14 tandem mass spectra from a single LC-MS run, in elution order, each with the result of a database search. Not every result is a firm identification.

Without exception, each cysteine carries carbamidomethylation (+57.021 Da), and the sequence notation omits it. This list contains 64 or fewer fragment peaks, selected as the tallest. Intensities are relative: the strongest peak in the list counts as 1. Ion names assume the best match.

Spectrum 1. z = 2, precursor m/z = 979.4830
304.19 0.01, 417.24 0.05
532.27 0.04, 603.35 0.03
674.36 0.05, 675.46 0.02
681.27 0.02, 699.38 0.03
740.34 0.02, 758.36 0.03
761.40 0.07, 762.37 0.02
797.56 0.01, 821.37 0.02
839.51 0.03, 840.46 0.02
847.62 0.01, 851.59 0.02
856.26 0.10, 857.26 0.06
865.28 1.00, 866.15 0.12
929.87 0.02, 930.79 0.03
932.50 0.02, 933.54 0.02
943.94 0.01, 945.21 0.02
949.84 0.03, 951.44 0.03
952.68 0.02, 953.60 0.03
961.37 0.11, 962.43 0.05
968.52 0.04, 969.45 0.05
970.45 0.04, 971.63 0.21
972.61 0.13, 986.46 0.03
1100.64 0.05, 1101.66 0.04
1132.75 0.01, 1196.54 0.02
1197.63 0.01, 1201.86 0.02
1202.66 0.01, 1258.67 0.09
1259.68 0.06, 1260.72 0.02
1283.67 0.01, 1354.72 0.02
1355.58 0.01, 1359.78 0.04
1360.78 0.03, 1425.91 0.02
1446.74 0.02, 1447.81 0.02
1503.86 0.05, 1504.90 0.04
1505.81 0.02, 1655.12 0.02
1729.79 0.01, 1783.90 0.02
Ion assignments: y(2) +ER = 304.19, y(3) +I = 417.24, y(4) +D = 532.27, y(5) +A = 603.35, y(6) +A = 674.36, y(7) +S = 761.40, y(9) +PL = 971.63, y(10) +E = 1100.64, y(12) +GT = 1258.67, y(13) +T = 1359.78, y(15) +GS = 1503.86, y(17)²⁺ +PQ = 865.28, b(7) = 699.38, b(10) +GTE = 986.46, b(12) +PL = 1196.54, b(13) +S = 1283.67, b(14) +A = 1354.72, y(9)-H2O = 953.60, y(17)-H2O²⁺ = 856.26, b(9)-H2O = 839.51, b(10)-H2O = 968.52, b(10)-NH3 = 969.45, y(6) isotope = 675.46, y(7) isotope = 762.37, b(10)-NH3 isotope = 970.45, y(9) isotope = 972.61, y(10) isotope = 1101.66, b(12) isotope = 1197.63, y(12) isotope = 1259.68, b(14) isotope = 1355.58, y(13) isotope = 1360.78, y(15) isotope = 1504.90
Potential peptides:
* VEPQGSTGTEPLSAADIER picked at isotope +1 | 99%
Modified residues: none
Calculated monoisotopic mass: 1955.9436 Da

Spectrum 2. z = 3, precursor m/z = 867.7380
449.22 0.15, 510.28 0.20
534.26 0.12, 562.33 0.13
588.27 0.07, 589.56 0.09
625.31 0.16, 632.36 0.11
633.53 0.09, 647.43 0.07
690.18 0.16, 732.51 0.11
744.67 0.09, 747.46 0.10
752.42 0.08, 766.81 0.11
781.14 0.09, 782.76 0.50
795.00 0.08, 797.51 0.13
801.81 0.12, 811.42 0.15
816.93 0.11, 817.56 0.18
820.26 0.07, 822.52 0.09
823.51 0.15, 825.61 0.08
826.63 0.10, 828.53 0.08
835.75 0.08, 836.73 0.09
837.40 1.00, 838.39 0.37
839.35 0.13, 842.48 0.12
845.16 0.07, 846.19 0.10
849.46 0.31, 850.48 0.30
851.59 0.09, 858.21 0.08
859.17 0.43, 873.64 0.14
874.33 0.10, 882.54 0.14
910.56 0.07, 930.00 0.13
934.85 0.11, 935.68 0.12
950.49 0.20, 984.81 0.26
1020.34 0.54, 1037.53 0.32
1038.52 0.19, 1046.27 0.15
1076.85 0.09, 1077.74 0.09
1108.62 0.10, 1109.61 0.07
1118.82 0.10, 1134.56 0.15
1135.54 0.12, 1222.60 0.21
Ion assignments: y(4) = 510.28, y(5) +D = 625.31, y(7) +PD = 837.40, y(8) +L = 950.49, y(9) +S = 1037.53, y(10) +A = 1108.62, y(11) +N = 1222.60, y(15)²⁺ = 801.81, y(17)²⁺ +EH = 934.85, y(18)²⁺ +V = 984.81, y(19)²⁺ +A = 1020.34, y(20)²⁺ +I = 1076.85, b(4) = 449.22, b(5) +I = 562.33, b(7) +AV = 732.51, b(12)²⁺ = 632.36, b(13)²⁺ +D = 690.18, b(15)²⁺ +NA = 782.76, b(17)²⁺ +SL = 882.54, b(20)²⁺ +PDD = 1046.27, b(16)-H2O²⁺ = 816.93, b(17)-H2O²⁺ = 873.64, y(7) isotope = 838.39, y(9) isotope = 1038.52, y(10) isotope = 1109.61
Potential peptides:
* LGYDIAVEHHAGDNASLPDDAYEK picked at isotope +1 | 95%
* LGYDIAVEHHAGDN[Deamidated]ASLPDDAYEK | 5%
Modified residues: none
Calculated monoisotopic mass: 2599.1827 Da

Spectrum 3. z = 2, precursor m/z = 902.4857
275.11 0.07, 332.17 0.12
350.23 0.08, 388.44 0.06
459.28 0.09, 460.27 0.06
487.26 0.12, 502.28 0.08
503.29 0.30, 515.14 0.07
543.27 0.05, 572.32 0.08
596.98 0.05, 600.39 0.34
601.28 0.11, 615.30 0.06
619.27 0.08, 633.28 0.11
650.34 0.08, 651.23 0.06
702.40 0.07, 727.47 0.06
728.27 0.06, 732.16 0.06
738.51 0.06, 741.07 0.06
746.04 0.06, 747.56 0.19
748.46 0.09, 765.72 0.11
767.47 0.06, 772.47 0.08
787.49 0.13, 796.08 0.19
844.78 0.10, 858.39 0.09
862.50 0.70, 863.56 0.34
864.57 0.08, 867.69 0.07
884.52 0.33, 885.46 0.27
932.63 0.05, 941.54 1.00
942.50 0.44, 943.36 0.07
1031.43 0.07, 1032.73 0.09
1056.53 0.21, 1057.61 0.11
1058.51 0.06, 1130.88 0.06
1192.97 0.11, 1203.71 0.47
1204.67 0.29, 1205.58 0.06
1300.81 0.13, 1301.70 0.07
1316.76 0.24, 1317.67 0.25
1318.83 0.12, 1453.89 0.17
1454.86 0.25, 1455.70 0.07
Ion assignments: y(4) = 503.29, y(8) = 941.54, y(9) +D = 1056.53, y(10) +F = 1203.71, y(11) +L = 1316.76, y(12) +H = 1453.89, y(12)²⁺ = 727.47, y(13)²⁺ +H = 796.08, b(3) +LVH = 350.23, b(4) +H = 487.26, b(5) +L = 600.39, b(6) +F = 747.56, b(7) +D = 862.50, b(11) = 1300.81, b(3)-H2O = 332.17, a(4) = 459.28, a(5) = 572.32, b(6) isotope = 748.46, b(7) isotope = 863.56, y(8) isotope = 942.50, y(9) isotope = 1057.61, y(10) isotope = 1204.67, b(11) isotope = 1301.70, y(11) isotope = 1317.67
Potential peptides:
* LVHHLFDPLIDEAQR picked at isotope +1 | 99%
Modified residues: none
Calculated monoisotopic mass: 1801.9475 Da

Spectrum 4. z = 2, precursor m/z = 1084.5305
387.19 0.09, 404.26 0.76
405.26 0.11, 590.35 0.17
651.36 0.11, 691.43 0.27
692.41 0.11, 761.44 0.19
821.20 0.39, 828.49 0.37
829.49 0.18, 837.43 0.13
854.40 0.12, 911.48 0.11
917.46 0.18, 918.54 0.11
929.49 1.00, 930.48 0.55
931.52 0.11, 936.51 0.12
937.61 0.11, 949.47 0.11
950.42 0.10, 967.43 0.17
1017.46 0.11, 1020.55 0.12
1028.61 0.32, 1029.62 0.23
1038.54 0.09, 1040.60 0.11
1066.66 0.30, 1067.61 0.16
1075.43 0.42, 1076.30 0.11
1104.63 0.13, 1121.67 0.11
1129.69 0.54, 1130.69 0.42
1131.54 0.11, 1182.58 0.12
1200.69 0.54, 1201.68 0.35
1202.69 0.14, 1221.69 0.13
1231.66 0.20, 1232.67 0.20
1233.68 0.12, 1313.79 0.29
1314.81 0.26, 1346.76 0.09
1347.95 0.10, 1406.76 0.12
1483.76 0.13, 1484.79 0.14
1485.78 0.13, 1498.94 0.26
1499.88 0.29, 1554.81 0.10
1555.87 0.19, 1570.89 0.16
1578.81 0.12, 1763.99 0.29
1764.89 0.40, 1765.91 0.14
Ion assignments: y(4) = 404.26, y(6) +AD = 590.35, y(7) +T = 691.43, y(8) +H = 828.49, y(9) +T = 929.49, y(10) +V = 1028.61, y(11) +T = 1129.69, y(12) +A = 1200.69, y(13) +L = 1313.79, y(15) +GQ = 1498.94, y(17)²⁺ +AA = 821.20, b(8) = 854.40, b(9) +L = 967.43, b(10) +A = 1038.54, b(17) = 1763.99, y(4)-NH3 = 387.19, y(9)-H2O = 911.48, b(6)-H2O = 651.36, b(8)-NH3 = 837.43, b(9)-H2O = 949.47, b(10)-H2O = 1020.55, b(11)-H2O = 1121.67, b(12)-NH3 = 1221.69, prec-H2O²⁺ = 1075.43, y(4) isotope = 405.26, y(7) isotope = 692.41, y(8) isotope = 829.49, y(9) isotope = 930.48, y(10) isotope = 1029.62, y(11) isotope = 1130.69, y(12) isotope = 1201.68, y(13) isotope = 1314.81, y(15) isotope = 1499.88
Potential peptides:
* FTYDAAGQLATVTHTADGATR picked at isotope +1 | 99%
Modified residues: none
Calculated monoisotopic mass: 2166.0342 Da

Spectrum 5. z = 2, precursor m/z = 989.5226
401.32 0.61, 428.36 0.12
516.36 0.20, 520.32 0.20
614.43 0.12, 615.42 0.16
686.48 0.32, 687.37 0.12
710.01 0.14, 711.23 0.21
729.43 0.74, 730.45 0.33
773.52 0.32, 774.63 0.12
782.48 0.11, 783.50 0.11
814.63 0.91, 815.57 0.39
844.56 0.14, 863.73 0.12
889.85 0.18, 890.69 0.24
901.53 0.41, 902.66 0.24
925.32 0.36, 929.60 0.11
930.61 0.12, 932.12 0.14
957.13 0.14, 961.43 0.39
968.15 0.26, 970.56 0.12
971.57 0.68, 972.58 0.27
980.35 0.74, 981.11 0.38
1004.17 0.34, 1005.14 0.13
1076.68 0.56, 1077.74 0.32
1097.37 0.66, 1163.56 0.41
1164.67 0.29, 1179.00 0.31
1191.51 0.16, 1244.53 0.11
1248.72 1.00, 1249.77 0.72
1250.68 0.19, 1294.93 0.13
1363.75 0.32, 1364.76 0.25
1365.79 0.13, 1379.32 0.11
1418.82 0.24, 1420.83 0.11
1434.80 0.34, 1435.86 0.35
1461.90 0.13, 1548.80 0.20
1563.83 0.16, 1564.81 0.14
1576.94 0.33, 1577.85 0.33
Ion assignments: y(3) +LLR = 401.32, y(4) +D = 516.36, y(5) +V = 615.42, y(6) +A = 686.48, y(7) +K = 814.63, y(8) +D = 929.60, y(9) +F = 1076.68, y(11) +GD = 1248.72, y(12) +D = 1363.75, y(13) +A = 1434.80, y(14) +E = 1563.83, y(14)²⁺ = 782.48, y(17)²⁺ +ALT = 925.32, b(6) = 614.43, b(7) +D = 729.43, b(9) +GD = 901.53, b(11) +FD = 1163.56, b(14) +KAV = 1461.90, b(15) +D = 1576.94, a(15) = 1548.80, prec-H2O²⁺ = 980.35, y(6) isotope = 687.37, b(7) isotope = 730.45, y(7) isotope = 815.57, b(9) isotope = 902.66, y(9) isotope = 1077.74, b(11) isotope = 1164.67, y(11) isotope = 1249.77, y(12) isotope = 1364.76, y(13) isotope = 1435.86, y(14) isotope = 1564.81, b(15) isotope = 1577.85
Potential peptides:
* KALTEADGDFDKAVDLLR picked at isotope +1 | 99%
Modified residues: none
Calculated monoisotopic mass: 1976.0215 Da

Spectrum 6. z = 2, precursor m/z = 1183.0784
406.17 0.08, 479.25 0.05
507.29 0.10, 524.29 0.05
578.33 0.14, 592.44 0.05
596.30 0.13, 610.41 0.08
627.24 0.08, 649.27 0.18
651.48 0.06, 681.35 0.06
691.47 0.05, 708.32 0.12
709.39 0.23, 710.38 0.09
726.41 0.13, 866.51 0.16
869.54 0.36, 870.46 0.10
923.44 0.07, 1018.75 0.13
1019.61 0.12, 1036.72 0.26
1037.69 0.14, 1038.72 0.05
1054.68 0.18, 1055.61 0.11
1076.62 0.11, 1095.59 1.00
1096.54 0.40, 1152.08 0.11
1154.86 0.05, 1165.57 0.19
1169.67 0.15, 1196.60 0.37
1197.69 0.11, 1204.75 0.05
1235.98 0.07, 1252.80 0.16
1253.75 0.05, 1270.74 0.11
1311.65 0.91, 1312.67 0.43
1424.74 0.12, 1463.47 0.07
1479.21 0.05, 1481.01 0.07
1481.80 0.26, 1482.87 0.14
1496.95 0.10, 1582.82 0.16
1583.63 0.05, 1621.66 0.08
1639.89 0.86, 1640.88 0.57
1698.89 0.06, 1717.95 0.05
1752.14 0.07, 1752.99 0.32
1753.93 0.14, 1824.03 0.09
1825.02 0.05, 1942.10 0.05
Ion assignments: y(3) +ACR = 406.17, y(4) +T = 507.29, y(5) +A = 578.33, y(6) +A = 649.27, y(8) +GY = 869.54, y(10) +PE = 1095.59, y(11) +T = 1196.60, y(12) +N[Deamidated] = 1311.65, y(13) +I = 1424.74, y(14) +G = 1481.80, y(15) +T = 1582.82, y(16) +G = 1639.89, y(17) +I = 1752.99, y(18) +A = 1824.03, y(22)²⁺ = 1076.62, b(8) = 726.41, b(12) = 1054.68, b(13) +N[Deamidated] = 1169.67, b(14) +T = 1270.74, b(16) +PE = 1496.95, y(16)-H2O = 1621.66, b(6)-H2O = 524.29, b(7)-NH3 = 596.30, b(8)-NH3 = 709.39, b(10)-H2O = 866.51, b(11)-H2O = 923.44, b(12)-H2O = 1036.72, b(14)-H2O = 1252.80, b(18)-H2O = 1698.89, b(21)-H2O = 1942.10, b(8)-NH3 isotope = 710.38, y(8) isotope = 870.46, b(12) isotope = 1055.61, y(10) isotope = 1096.54, y(11) isotope = 1197.69, y(12) isotope = 1312.67, y(14) isotope = 1482.87, y(15) isotope = 1583.63, y(16) isotope = 1640.88, y(17) isotope = 1753.93, y(18) isotope = 1825.02
Potential peptides:
* VNLGGTAIGTGIN[Deamidated]TPEGYAATACR | 99%
Modified residues: deamidation on N13
Calculated monoisotopic mass: 2364.1380 Da

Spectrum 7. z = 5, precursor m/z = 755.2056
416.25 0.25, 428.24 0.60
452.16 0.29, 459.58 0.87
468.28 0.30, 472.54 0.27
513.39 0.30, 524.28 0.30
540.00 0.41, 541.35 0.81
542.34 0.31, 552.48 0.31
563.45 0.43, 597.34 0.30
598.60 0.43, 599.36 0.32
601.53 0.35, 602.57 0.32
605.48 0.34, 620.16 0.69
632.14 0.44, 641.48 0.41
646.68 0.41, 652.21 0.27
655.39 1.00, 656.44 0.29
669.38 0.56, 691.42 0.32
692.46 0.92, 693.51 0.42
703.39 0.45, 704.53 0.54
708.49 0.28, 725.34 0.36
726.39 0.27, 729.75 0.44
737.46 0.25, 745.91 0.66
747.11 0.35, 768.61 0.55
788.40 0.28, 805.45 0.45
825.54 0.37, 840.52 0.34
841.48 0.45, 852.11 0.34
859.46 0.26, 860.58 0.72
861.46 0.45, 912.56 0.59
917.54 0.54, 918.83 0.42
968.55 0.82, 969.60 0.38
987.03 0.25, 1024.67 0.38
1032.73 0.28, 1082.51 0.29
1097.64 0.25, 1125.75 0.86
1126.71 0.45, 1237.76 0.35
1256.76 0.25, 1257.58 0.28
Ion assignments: y(4) = 524.28, y(6) +PA = 692.46, y(8) +PA = 860.58, y(9) +G = 917.54, y(10) +D = 1032.73, y(21)³⁺ = 708.49, b(4) = 468.28, b(13)²⁺ = 768.61, b(14)²⁺ +N = 825.54, y(6) isotope = 693.51, y(8) isotope = 861.46
Potential peptides:
* VRPDTPERQELVDNHAELLAALTVADGPAPAHVIR picked at isotope +1 | 75%
* VRPDTPERQELVDN[Deamidated]HAELLAALTVADGPAPAHVIR | 10%

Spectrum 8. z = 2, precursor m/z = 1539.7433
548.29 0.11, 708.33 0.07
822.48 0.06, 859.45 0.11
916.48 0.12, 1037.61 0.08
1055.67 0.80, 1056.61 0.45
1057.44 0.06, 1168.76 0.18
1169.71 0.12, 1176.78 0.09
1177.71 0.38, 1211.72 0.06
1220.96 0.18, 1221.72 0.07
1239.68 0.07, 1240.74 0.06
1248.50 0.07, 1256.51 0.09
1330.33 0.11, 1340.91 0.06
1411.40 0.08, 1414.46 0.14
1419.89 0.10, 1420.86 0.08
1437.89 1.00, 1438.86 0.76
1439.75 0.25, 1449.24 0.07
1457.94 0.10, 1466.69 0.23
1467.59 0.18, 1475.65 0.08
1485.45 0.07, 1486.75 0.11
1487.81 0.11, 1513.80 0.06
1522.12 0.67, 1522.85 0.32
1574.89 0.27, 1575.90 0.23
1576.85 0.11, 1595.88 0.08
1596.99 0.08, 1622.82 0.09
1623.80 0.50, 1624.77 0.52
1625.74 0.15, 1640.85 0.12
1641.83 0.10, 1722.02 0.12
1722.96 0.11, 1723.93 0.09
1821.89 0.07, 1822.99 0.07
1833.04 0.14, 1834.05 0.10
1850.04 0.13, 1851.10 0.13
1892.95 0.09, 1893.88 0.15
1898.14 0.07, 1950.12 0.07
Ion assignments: y(4) = 548.29, y(7) +SSH = 859.45, y(9) +PV = 1055.67, y(10) +L = 1168.76, y(11) +A = 1239.68, y(12) +T = 1340.91, y(13) +P = 1437.89, y(14) +H = 1574.89, y(15) +F = 1722.02, y(17) +VQ[Deamidated] = 1950.12, y(20)²⁺ +PCF = 1177.71, y(23)²⁺ +FAS = 1330.33, b(8) = 822.48, y(9)-H2O = 1037.61, y(13)-H2O = 1419.89, y(16)-H2O = 1833.04, b(7)-NH3 = 708.33, b(11)-NH3 = 1211.72, b(13)-H2O = 1486.75, b(14)-H2O = 1623.80, b(16)-H2O = 1821.89, b(17)-H2O = 1892.95, b(17)-NH3 = 1893.88, y(9) isotope = 1056.61, y(10) isotope = 1169.71, y(11) isotope = 1240.74, y(13) isotope = 1438.86, b(13)-H2O isotope = 1487.81, y(14) isotope = 1575.90, b(14)-H2O isotope = 1624.77, y(15) isotope = 1722.96
Potential peptides:
* QGAYFASPCFVQ[Deamidated]FHPTALPVSSHWQSK | 85%
Modified residues: deamidation on Q12
Calculated monoisotopic mass: 3077.4494 Da

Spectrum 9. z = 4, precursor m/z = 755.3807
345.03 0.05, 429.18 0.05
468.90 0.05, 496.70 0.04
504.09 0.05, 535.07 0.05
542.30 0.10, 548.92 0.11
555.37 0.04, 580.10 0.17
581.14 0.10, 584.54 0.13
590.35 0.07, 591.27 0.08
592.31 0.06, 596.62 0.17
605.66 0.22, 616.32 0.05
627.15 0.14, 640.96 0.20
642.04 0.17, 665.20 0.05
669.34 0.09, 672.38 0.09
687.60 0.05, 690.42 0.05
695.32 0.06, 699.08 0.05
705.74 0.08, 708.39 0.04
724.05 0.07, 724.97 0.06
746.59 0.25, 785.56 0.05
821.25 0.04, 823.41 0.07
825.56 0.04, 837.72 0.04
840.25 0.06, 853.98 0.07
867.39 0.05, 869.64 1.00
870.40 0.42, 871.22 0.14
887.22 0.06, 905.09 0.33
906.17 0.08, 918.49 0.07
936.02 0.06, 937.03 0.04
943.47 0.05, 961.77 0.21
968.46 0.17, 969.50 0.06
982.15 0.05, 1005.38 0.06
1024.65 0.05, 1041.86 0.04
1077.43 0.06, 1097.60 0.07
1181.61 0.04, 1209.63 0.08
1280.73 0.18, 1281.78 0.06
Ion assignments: y(6) = 616.32, y(17)²⁺ = 869.64, y(17)³⁺ = 580.10, y(18)²⁺ +A = 905.09, y(19)²⁺ +L = 961.77, b(4) = 429.18, b(7) +HAA = 708.39, b(8) +D = 823.41, b(10)²⁺ +LC = 548.92, b(11) +L = 1209.63, b(11)²⁺ = 605.66, b(12) +A = 1280.73, b(12)²⁺ = 640.96, b(16)²⁺ = 853.98, b(7)-H2O = 690.42, b(9)-H2O = 918.49, b(12) isotope = 1281.78
Potential peptides:
* VLTDHAADLCLAPTEVAMGHLADEGLAAR picked at isotope +1 | 90%
Modified residues: only the fixed ones
Calculated monoisotopic mass: 3016.4746 Da

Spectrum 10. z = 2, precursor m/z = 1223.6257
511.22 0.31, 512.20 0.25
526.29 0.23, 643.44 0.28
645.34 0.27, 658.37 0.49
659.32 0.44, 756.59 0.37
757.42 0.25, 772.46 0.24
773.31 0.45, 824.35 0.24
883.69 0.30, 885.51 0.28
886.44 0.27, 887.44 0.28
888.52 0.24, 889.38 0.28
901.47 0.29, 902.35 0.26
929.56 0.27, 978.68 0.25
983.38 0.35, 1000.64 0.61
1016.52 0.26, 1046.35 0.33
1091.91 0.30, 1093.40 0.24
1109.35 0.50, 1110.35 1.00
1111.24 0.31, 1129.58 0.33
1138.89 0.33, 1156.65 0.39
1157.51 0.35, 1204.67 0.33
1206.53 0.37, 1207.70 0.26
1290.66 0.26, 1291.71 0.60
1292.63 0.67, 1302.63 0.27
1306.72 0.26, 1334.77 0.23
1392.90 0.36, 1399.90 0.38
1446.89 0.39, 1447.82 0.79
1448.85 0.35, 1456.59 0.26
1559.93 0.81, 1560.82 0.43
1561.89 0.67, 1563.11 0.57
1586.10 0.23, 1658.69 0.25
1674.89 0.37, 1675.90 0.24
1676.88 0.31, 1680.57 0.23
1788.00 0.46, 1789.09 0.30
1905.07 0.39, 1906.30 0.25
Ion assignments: y(7) = 773.31, y(8) +Q = 901.47, y(11) +YLL = 1290.66, y(13) +GV = 1446.89, y(14) +L = 1559.93, y(15) +D = 1674.89, y(16) +L = 1788.00, y(19)²⁺ +WKD = 1109.35, b(5) = 658.37, b(7) +LD = 886.44, y(16)-H2O²⁺ = 885.51, b(4)-NH3 or y(5)-NH3 = 526.29, y(14) isotope = 1560.82, y(15) isotope = 1675.90, y(16) isotope = 1789.09
Potential peptides:
* IDWKDLDLGVYLLQETDSHGK picked at isotope +1 | 85%
* IDWKDLDLGVYLLQ[Deamidated]ETDSHGK | 5%
Modified residues: none
Calculated monoisotopic mass: 2444.2224 Da

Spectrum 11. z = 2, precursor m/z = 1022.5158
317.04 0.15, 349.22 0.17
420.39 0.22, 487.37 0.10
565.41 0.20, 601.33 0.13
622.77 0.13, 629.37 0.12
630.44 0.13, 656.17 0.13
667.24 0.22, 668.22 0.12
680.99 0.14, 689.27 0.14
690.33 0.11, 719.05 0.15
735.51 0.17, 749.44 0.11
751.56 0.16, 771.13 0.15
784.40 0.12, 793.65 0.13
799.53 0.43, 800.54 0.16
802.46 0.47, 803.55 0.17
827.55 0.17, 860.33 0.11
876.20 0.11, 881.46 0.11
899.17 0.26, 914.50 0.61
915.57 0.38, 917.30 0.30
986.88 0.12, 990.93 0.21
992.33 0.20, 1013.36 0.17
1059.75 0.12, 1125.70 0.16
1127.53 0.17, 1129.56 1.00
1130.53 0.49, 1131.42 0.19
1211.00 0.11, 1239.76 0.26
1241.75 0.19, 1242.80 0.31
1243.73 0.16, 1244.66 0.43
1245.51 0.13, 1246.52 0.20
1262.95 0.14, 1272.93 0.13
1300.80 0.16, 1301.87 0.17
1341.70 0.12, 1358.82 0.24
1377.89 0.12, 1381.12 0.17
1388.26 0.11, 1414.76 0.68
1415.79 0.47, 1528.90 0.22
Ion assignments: y(3) +SSR = 349.22, y(4) +A = 420.39, y(7) +PVW = 802.46, y(8) +D = 917.30, y(10) +PD = 1129.56, y(10)²⁺ = 565.41, y(11) +D = 1244.66, y(11)²⁺ = 622.77, y(13) +GL = 1414.76, y(17)²⁺ = 899.17, b(6) = 629.37, b(8) +GL = 799.53, b(9) +D = 914.50, b(12) +PDD = 1241.75, y(7)-H2O = 784.40, a(6) = 601.33, prec-H2O²⁺ = 1013.36, b(8) isotope = 800.54, y(7) isotope = 803.55, b(9) isotope = 915.57, y(10) isotope = 1130.53, y(11) isotope = 1245.51, y(13) isotope = 1415.79
Potential peptides:
* VM[Oxidation]LGVLGLDPDDPVWASSR picked at isotope +1 | 90%
Modified residues: oxidation on M2
Calculated monoisotopic mass: 2042.0143 Da

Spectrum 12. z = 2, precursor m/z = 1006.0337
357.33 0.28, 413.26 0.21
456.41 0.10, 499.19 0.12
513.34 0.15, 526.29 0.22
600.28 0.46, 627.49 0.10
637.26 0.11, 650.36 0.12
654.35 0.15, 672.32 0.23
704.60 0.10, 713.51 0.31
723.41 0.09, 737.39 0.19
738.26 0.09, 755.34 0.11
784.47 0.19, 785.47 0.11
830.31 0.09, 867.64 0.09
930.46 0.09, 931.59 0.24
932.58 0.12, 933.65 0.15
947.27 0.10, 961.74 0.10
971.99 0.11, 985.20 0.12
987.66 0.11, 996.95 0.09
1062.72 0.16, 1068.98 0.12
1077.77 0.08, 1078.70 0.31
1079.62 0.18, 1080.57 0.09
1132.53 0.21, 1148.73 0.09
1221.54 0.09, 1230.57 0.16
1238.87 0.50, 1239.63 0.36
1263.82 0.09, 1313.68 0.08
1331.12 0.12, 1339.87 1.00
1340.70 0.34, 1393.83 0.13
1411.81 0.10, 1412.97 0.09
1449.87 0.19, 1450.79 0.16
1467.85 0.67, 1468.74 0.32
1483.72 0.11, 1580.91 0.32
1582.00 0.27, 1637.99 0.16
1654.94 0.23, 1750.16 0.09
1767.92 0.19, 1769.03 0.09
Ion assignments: y(3) +LPK = 357.33, y(4) +V = 456.41, y(5) +G = 513.34, y(6) +S = 600.28, y(7) +I = 713.51, y(8) +A = 784.47, y(9) +F = 931.59, y(10) +F = 1078.70, y(11) +C = 1238.87, y(12) +T = 1339.87, y(13) +Q = 1467.85, y(14) +L = 1580.91, b(6) = 672.32, b(9) +TCF = 1080.57, b(12) +FAI = 1411.81, b(15) +SGV = 1654.94, b(16) +L = 1767.92, b(4)-H2O = 413.26, b(5)-H2O = 526.29, b(6)-H2O = 654.35, b(12)-H2O = 1393.83, prec-H2O²⁺ = 996.95, y(8) isotope = 785.47, y(9) isotope = 932.58, y(10) isotope = 1079.62, y(12) isotope = 1340.70, b(12) isotope = 1412.97, y(13) isotope = 1468.74, y(14) isotope = 1582.00, b(16) isotope = 1769.03
Potential peptides:
* TN[Deamidated]TILQTCFFAISGVLPK | 95%
Modified residues: deamidation on N2
Calculated monoisotopic mass: 2010.0496 Da

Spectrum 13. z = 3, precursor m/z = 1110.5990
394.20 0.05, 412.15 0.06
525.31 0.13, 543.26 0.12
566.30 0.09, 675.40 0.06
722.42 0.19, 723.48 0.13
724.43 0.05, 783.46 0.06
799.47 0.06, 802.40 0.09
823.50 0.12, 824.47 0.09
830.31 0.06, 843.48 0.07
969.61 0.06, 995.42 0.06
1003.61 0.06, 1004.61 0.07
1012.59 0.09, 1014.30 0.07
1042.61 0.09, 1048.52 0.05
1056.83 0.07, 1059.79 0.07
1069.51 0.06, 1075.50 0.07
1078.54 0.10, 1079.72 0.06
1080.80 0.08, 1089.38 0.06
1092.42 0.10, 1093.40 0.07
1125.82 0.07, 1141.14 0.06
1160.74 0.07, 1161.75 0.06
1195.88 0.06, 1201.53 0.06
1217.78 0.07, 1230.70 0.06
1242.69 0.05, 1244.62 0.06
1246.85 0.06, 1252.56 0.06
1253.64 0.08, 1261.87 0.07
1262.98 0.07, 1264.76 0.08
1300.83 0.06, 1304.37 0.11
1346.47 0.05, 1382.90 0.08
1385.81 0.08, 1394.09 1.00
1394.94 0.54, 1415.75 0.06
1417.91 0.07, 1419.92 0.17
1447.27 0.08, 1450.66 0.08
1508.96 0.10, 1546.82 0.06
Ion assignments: y(8) = 799.47, y(11) +QVV = 1125.82, y(26)²⁺ = 1394.09, y(27)²⁺ +L = 1450.66, b(6) = 543.26, b(12) = 1201.53, b(13) +V = 1300.83, b(14) +D = 1415.75, b(5)-H2O = 412.15, b(6)-H2O = 525.31
Potential peptides:
* AGSVDLPGEIFDVDTN[Deamidated]IPLIHQVVVAQLAAAR | 75%

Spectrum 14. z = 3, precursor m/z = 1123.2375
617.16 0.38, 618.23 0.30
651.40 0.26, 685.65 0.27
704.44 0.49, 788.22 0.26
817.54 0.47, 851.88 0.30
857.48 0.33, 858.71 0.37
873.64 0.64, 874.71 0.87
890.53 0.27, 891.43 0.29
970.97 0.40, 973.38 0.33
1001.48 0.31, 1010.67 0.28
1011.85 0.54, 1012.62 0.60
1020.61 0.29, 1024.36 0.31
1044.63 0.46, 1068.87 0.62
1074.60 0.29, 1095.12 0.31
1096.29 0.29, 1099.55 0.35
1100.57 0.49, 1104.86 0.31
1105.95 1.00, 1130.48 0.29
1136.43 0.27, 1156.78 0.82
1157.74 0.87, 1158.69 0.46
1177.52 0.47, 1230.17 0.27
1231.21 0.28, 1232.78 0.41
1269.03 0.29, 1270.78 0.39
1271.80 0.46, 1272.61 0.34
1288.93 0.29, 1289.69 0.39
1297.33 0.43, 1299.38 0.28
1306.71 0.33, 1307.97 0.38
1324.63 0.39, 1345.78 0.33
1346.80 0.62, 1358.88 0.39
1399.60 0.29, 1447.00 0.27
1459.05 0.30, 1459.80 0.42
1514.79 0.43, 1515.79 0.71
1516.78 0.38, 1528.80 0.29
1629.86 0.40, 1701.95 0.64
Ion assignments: y(9) = 873.64, y(12) +PSV = 1156.78, y(13) +N[Deamidated] = 1271.80, y(14) +S = 1358.88, y(15) +T = 1459.80, y(21)²⁺ = 1068.87, y(27)²⁺ = 1324.63, b(9) = 890.53, b(13) = 1232.78, b(14) +I = 1345.78, y(13) isotope = 1272.61
Potential peptides:
* SFELAN[Deamidated]GAVTVAAITSCTNTSN[Deamidated]PSVMIAAGLVAK | 40%
* SFELAN[Deamidated]GAVTVAAITSCTNTSNPSVMIAAGLVAK picked at isotope +1 | 35%

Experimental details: Sample: Cutibacterium granulosum DSM 20700. Enzyme: trypsin. The peptide ions were fragmented by CID; the mass spectrometer was Orbitrap Fusion Lumos. Low-resolution MS/MS; allow 0.5 m/z on fragment masses.